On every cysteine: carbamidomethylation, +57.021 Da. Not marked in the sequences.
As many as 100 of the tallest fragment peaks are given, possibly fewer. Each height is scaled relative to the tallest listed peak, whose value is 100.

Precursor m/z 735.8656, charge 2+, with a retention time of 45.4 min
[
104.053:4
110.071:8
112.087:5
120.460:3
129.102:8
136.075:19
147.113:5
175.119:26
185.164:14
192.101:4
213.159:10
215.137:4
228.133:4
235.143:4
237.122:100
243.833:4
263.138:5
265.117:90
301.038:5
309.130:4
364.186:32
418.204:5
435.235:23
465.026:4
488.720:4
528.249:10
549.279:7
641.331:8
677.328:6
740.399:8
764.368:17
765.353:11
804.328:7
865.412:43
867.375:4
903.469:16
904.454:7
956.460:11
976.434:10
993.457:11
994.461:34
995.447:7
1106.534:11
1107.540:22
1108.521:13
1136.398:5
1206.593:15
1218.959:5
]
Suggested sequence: TYVLQ(+0.98)TSQNPYR
Certainty: high
Modified residues: deamidation on Q5
Monoisotopic mass: 1469.7151 Da
Precursor error: +1.1 ppm
Matched intensity: 72%
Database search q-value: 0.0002
Taxon: Nitrospira moscoviensis
Observed mass: 1469.717 Da
Residues whose order the peaks leave open: T1-Y2, P10-Y11
Labelled peaks:
  112.087 Imm-R-NH3
  136.075 Imm-Y
  175.119 y1
  185.164 internal VL-CO
  213.159 internal VL
  235.143 internal YV-CO
  237.122 a2
  263.138 internal YV
  265.117 b2
  364.186 b3
  418.204 y3-NH3
  435.235 y3
  488.720 y8-H2O²⁺
  549.279 y4
  677.328 y5
  764.368 y6
  865.412 y7
  976.434 y8-H2O
  994.461 y8
  1107.540 y9
  1206.593 y10

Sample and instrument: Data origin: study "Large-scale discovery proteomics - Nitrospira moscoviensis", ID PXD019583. organism=Nitrospira moscoviensis. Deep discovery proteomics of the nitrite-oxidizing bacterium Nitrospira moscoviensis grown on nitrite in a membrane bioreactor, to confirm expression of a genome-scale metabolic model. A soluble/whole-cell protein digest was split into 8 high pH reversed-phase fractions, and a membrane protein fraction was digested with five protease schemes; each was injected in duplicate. The sample: run type: fraction series; strain: M-1; genome: NZ_CP011801.1; material: cells; medium: NOB mineral salts medium with nitrite; setting: membrane bioreactor, steady state; extract: soluble protein fraction, high pH reversed-phase fractionated; fraction: high pH fraction 3. The digest was prepared with trypsin. Instrument | Q Exactive.